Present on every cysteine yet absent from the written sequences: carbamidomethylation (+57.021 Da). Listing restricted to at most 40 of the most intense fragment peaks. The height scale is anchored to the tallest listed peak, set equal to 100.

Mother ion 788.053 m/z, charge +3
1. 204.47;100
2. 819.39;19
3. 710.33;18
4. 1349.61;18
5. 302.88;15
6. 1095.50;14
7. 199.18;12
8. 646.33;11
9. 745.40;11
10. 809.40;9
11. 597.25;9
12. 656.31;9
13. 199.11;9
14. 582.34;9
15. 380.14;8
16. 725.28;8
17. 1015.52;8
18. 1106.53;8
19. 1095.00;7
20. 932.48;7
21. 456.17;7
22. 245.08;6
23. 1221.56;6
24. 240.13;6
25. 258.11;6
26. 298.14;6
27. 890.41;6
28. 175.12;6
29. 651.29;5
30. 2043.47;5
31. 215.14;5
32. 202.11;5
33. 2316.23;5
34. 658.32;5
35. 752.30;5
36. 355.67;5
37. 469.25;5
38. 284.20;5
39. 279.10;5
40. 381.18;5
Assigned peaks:
y1 +R 175.12
y4 +M(diox)MQ 597.25
y5 +L 710.33
y5^2 355.67
y6 +V 809.40
b7 819.39
b8 +I 932.48
b11^2 +TYD 656.31
b9-18 1015.52
internal TYD 380.14
Candidates, best first:
1. IPIHNEDITYDELVLM(diox)MQR [speculative]
2. IPIHNEDITYDELVLMM(diox)QR [speculative]
Localization is not certain.

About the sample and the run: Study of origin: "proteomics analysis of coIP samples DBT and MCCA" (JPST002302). Material from Mus musculus was analysed. Conditions of this sample: treatment: IgG control pull-down. Proteins were cut into peptides with trypsin. Instrument = Q Exactive; fragmentation = HCD.